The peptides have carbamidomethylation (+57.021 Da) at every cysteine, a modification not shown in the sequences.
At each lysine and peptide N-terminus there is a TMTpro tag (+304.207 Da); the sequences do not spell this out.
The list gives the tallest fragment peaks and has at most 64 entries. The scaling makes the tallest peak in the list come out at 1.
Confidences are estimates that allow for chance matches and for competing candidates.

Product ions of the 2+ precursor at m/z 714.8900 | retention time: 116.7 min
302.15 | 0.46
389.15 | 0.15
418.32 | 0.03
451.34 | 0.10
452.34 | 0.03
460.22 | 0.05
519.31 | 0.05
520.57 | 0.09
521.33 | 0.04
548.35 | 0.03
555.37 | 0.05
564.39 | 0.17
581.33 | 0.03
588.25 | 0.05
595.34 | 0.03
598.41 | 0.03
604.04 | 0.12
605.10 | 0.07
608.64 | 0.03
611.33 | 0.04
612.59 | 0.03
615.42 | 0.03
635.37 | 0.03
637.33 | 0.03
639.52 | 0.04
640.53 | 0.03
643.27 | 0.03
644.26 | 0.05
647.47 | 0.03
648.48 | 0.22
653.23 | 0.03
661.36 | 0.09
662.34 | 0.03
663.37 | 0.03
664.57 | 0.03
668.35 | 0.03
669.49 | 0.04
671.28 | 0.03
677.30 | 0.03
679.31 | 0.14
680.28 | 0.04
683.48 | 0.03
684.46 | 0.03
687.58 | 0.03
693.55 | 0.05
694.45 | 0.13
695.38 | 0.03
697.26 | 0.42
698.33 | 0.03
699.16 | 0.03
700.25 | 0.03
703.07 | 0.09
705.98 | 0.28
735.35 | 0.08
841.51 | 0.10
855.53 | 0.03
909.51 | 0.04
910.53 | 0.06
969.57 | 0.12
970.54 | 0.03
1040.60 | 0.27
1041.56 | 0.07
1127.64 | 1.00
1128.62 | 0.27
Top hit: LYIFQASPAD
Reliability: firm, 99%
Next best: n/a
Modifications: only the fixed ones
Theoretical neutral mass: 1427.7621 Da
Precursor mass error: +2.3 ppm
Share of listed intensity explained: 53%
Backbone bonds with an ion: 7 of 9
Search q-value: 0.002
From protein: Heparan sulfate proteoglycan 2 (Hspg2, F1LTJ5)
Residues: 2312-2321
Measured neutral mass: 1427.765 Da
Termini: one end was not made by the enzyme
Marked peaks:
y3+: 302.15
y4+: 389.15
b1+: 418.32
y5+: 460.22
b2+: 581.33
y6+: 588.25
b3+: 694.45
b3+ isotope: 695.38
p-H2O++: 705.98
y7+: 735.35
b4+: 841.51
b5+: 969.57
b5+ isotope: 970.54
b6+: 1040.60
b6+ isotope: 1041.56
b7+: 1127.64
b7+ isotope: 1128.62

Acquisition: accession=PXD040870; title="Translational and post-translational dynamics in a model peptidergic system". Derived from Rattus norvegicus. Recorded for this sample: strain: Sprague Dawley; material: supraoptic nucleus (neuronal cell bodies); group: treatments mixed within TMT plex: control and 48 h water deprivation; fraction: 13. Digestion of the proteins employed trypsin. Spectra from Orbitrap Fusion Lumos, fragmentation method CID. Fragment tolerance: 0.5 m/z.